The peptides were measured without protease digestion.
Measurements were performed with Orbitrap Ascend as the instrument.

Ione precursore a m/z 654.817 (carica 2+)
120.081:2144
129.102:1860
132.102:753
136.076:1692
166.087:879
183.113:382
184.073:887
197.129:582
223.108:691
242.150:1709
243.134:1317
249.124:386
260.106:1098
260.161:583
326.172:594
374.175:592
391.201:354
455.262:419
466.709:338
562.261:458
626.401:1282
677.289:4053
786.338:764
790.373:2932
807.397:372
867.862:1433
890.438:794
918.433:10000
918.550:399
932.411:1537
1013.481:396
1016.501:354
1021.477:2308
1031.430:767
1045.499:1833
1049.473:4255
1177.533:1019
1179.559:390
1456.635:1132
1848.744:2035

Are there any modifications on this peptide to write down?
No reportable modification.

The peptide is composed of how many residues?
10 residues.

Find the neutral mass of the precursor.
1307.619 Da, the result of (m/z minus 1.00728) times 2.

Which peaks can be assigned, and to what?
120.081 = imm(F), 132.102 = y(1), 242.150 = y(2)-H2O, 243.134 = y(2)-NH3, 260.106 = internal QM, 260.161 = y(2), 374.175 = y(3)-NH3, 391.201 = y(3), 562.261 = b(4), 677.289 = b(5), 790.373 = b(6), 890.438 = a(7), 918.433 = b(7), 1021.477 = a(8), 1049.473 = b(8), 1177.533 = b(9)

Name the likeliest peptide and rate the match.
REFEDLQMQL (firm)

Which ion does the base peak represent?
m/z 918.433 is assigned as b(7), that is, the first 7 residues (REFEDLQ), charge 1+.

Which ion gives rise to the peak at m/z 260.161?
The signal at m/z 260.161 corresponds to y(2), namely the last 2 residues (QL), charge 1+.